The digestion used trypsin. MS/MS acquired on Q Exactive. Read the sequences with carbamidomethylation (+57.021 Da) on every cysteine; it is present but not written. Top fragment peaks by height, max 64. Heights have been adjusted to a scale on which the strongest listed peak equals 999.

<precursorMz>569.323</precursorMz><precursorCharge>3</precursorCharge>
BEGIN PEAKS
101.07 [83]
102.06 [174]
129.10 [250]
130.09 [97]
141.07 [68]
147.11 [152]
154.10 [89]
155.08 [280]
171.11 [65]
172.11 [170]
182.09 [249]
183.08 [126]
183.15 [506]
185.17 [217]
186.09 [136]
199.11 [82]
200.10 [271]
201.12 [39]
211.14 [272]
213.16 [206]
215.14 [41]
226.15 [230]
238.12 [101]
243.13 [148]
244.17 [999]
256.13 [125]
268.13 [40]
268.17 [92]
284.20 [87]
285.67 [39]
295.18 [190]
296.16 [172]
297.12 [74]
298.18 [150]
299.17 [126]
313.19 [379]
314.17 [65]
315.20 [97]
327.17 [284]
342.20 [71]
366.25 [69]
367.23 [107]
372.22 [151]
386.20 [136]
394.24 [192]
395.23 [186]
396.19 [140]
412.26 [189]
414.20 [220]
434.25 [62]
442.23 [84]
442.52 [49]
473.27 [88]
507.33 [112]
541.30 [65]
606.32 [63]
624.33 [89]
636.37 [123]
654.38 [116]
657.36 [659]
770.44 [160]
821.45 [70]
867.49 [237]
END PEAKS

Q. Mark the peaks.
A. 101.07 [a1], 102.06 [imm(E)], 129.10 [y1-H2O], 130.09 [y1-NH3], 147.11 [y1], 171.11 [internal-PT-CO], 172.11 [a2], 182.09 [b2-H2O], 183.08 [b2-NH3], 183.15 [internal-PL-CO], 185.17 [internal-IV-CO], 186.09 [internal-AN], 199.11 [internal-PT], 200.10 [b2], 201.12 [internal-LS], 211.14 [internal-PL], 213.16 [internal-IV], 215.14 [internal-LE-CO], 226.15 [y2-H2O], 238.12 [internal-PTG-H2O], 243.13 [internal-LE], 244.17 [y2], 256.13 [internal-PTG], 284.20 [internal-AIV], 285.67 [y6++], 295.18 [b3-H2O], 296.16 [b3-NH3], 298.18 [y3-NH3], 313.19 [b3], 314.17 [internal-LEA], 315.20 [y3], 327.17 [internal-PTGA], 342.20 [internal-VLE], 372.22 [y4], 394.24 [b4-H2O], 395.23 [b4-NH3], 412.26 [b4], 434.25 [y9++], 473.27 [y5], 507.33 [b5-H2O], 636.37 [b6-H2O], 654.38 [b6], 657.36 [y7], 770.44 [y8], 821.45 [b8-H2O], 867.49 [y9]

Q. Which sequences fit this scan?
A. QAIVLEANPLSPTGAPK
Chance of being right: 0.99

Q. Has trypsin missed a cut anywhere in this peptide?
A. None.

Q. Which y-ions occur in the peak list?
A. y1, y2, y3, y4, y5, y6, y7, y8 and y9.

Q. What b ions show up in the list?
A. b2, b3, b4 and b6.